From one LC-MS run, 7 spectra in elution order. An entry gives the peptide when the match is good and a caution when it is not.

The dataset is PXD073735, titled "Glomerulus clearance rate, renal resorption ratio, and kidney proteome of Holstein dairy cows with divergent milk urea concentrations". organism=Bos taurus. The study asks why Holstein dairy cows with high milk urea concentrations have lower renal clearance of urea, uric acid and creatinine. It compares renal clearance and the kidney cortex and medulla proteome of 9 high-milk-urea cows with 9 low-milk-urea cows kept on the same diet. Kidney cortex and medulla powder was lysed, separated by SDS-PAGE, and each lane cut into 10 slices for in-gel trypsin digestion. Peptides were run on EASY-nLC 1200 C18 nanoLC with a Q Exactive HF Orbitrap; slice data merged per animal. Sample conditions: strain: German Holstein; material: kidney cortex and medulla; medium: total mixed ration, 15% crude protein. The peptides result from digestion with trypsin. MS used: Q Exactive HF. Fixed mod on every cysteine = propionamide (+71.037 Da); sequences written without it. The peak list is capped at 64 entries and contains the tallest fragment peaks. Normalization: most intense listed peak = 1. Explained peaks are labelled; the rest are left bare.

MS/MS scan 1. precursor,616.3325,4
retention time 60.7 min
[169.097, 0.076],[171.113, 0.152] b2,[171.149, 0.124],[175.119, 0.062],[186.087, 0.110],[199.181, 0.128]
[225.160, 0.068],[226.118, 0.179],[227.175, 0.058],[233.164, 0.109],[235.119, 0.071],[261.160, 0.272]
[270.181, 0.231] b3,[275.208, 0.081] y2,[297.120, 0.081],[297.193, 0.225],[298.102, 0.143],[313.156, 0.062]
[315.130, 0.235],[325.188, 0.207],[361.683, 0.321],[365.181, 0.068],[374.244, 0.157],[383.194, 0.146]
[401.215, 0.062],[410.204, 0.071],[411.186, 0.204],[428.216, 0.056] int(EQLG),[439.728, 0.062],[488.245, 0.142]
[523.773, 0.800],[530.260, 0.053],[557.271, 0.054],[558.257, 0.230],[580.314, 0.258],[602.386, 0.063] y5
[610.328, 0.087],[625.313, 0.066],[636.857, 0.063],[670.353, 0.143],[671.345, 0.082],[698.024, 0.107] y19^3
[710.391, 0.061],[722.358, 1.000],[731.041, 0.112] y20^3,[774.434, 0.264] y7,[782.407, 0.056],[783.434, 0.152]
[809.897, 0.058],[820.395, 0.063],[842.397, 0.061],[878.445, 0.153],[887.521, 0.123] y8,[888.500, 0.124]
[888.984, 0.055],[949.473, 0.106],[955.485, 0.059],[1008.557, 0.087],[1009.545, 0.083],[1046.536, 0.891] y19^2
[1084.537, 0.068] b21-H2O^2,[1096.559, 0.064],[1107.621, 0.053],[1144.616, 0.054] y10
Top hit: IGVVGGSDFEKVQEQLGDDVIKK via the M+2 peak
ID confidence: 0.90
Backbone bonds with an ion: 8 of 22
Source protein: Phosphomannomutase 2 (PMM2, Q3SZJ9)
Location: 41-63
Taxon: Bos taurus

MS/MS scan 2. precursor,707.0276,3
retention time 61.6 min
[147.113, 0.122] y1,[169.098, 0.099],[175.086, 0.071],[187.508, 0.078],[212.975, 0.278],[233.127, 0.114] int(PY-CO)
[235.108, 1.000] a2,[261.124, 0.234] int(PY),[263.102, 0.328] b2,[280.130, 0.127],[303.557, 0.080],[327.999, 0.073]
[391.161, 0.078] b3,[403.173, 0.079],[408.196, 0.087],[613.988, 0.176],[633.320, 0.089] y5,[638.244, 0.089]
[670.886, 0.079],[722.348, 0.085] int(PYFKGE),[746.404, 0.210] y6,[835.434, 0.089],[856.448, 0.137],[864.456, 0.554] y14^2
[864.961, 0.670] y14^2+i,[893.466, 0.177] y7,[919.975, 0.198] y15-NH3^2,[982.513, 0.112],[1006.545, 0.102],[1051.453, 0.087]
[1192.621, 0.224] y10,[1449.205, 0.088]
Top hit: DFQPYFKGEIFLDENKK via the M+1 peak
ID confidence: 0.99
Backbone bonds with an ion: 7 of 16
Source protein: Peroxiredoxin-like 2A (PRXL2A, Q3ZBK2)
Location: 112-128
Taxon: Bos taurus

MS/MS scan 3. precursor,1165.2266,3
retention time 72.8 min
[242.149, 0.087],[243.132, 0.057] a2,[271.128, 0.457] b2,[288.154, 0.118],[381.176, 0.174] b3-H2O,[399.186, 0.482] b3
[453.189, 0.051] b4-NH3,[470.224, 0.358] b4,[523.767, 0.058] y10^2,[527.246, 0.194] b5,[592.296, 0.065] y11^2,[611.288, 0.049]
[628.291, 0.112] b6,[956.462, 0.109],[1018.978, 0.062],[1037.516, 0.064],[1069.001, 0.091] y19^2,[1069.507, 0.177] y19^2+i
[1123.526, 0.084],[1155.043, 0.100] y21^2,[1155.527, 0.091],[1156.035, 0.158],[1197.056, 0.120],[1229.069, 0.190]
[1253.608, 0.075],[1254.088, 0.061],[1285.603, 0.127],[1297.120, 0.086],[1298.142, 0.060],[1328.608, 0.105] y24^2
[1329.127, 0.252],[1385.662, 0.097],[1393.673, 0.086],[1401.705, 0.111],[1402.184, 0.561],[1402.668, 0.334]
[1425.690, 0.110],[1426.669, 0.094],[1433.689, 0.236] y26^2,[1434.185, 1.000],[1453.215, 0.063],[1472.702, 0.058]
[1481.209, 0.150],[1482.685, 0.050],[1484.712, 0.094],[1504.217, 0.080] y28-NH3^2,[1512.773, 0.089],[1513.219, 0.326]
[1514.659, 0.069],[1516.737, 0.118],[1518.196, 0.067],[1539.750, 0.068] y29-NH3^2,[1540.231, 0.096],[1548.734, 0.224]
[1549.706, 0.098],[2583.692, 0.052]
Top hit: [Formyl]-ELQAGTPLSLFGDTYESQVM[Oxidation]VHGQGSSEGLRR
ID confidence: 0.40
Other contenders: anything else - 0.60

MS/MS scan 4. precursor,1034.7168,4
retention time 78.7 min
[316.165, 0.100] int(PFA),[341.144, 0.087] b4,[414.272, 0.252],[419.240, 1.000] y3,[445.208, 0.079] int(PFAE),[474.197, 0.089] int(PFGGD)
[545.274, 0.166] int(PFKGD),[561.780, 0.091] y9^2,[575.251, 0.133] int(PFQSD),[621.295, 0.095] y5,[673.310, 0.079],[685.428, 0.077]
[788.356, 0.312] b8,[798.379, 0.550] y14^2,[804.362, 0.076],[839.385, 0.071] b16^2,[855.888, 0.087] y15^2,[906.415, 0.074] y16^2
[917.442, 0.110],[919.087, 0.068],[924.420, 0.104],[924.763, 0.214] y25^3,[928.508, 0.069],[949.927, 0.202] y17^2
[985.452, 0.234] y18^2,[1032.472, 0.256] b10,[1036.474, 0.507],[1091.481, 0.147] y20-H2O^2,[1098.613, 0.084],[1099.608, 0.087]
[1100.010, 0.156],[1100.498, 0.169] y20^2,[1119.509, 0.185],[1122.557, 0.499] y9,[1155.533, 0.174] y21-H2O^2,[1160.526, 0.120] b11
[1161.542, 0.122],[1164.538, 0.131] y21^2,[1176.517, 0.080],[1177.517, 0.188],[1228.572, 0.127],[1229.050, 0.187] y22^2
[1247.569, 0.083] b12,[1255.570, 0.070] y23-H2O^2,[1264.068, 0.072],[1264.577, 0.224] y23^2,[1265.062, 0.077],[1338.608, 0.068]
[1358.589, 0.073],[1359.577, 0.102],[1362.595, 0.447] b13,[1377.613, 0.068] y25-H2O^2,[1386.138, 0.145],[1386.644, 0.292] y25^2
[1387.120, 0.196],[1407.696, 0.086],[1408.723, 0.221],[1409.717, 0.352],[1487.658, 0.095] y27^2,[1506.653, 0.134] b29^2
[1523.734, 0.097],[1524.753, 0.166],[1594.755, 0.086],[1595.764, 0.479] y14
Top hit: GADPFKGDPFQSDPFAEQQ[Deamidated]TASTDPFGGDPFKESDPFR via the M+2 peak
ID confidence: 0.40
Other contenders: GADPFKGDPFQSDPFAEQQTASTDPFGGDPFKESDPFR via the M+3 peak - 0.25; GADPFKGDPFQSDPFAEQ[Deamidated]QTASTDPFGGDPFKESDPFR via the M+2 peak - 0.20
A deamidated peptide is hard to tell from a heavier isotope of the unmodified one.
Source protein: Epidermal growth factor receptor substrate 15-like 1 (EPS15L1, A0A3Q1MMI6)
Location: 715-752
Taxon: Bos taurus

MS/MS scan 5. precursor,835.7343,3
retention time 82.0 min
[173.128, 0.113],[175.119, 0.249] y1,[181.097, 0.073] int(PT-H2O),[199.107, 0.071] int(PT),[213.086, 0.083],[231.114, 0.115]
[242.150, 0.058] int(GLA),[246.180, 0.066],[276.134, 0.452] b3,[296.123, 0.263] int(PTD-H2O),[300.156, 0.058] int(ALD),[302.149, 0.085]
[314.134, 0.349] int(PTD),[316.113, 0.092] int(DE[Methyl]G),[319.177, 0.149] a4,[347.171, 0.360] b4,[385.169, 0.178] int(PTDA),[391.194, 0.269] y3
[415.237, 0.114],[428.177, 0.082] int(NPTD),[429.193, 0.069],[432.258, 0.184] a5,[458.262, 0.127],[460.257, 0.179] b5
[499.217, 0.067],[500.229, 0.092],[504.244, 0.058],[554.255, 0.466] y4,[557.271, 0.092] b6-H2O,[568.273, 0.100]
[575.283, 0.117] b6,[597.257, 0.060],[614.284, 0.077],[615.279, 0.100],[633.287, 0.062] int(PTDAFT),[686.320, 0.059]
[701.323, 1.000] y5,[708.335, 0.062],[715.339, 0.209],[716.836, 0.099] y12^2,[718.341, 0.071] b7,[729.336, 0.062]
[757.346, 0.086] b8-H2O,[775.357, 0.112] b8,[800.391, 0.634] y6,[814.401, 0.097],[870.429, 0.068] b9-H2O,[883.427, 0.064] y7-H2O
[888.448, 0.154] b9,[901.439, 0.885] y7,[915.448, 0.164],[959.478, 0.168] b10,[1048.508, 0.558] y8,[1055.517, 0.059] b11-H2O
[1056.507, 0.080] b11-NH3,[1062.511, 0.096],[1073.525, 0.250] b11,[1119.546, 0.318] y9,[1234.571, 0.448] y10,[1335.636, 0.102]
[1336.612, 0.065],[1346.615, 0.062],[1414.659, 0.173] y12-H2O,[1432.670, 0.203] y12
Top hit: AGFALDE[Methyl]GLANPTDAFTVFYSER
ID confidence: 0.90
Backbone bonds with an ion: 18 of 22
Source protein: N-acyl-aliphatic-L-amino acid amidohydrolase (ACY1, F1MR63)
Location: 186-208
Taxon: Bos taurus

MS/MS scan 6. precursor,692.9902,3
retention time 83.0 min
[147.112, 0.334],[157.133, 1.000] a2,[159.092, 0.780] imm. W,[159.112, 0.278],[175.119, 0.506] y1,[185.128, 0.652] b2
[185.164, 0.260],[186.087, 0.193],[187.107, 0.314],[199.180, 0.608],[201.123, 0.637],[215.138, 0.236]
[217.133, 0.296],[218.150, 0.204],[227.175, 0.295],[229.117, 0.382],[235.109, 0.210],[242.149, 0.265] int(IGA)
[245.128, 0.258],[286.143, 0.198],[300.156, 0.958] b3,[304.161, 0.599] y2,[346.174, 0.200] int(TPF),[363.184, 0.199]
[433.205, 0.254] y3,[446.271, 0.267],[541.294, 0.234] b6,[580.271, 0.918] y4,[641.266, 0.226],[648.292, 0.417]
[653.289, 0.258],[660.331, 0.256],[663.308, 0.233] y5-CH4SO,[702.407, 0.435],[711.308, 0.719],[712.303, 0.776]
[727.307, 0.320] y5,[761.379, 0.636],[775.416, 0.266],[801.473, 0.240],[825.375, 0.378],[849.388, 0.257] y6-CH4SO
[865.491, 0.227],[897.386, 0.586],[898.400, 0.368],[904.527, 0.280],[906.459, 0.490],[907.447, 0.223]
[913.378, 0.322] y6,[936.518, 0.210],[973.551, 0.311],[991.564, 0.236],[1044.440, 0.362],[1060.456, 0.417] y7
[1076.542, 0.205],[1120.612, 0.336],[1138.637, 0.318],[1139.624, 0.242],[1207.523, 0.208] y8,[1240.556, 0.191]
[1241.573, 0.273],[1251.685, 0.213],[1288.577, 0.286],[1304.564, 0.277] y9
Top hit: ALDIGAMTPFFWM[Oxidation]FEER
ID confidence: 0.70
Other contenders: ALDIGAMTPFFW[Oxidation]MFEER - 0.25
Same sequence; the site is what is uncertain.
Source protein: NADH dehydrogenase [ubiquinone] iron-sulfur protein 2, mitochondrial (NDUFS2, P17694)
Location: 191-207
Taxon: Bos taurus

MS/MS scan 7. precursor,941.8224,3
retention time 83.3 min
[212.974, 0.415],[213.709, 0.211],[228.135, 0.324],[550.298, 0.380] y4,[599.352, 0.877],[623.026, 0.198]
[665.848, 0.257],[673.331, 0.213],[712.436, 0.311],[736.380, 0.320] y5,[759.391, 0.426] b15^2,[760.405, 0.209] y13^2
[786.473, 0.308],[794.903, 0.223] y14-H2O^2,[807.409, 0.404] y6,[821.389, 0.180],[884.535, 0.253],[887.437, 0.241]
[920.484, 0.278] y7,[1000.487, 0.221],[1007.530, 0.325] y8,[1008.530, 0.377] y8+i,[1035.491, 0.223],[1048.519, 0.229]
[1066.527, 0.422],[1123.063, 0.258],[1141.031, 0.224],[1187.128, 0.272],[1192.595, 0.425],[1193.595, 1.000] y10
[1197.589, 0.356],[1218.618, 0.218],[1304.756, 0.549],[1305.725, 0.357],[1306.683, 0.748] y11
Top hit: KQDATSTITSIASNVIGQ[Deamidated]SLAWDFIR
ID confidence: 0.85
Other contenders: anything else - 0.15
Backbone bonds with an ion: 8 of 25
Source protein: Aminopeptidase N (ANPEP, P79098)
Location: 855-880
Taxon: Bos taurus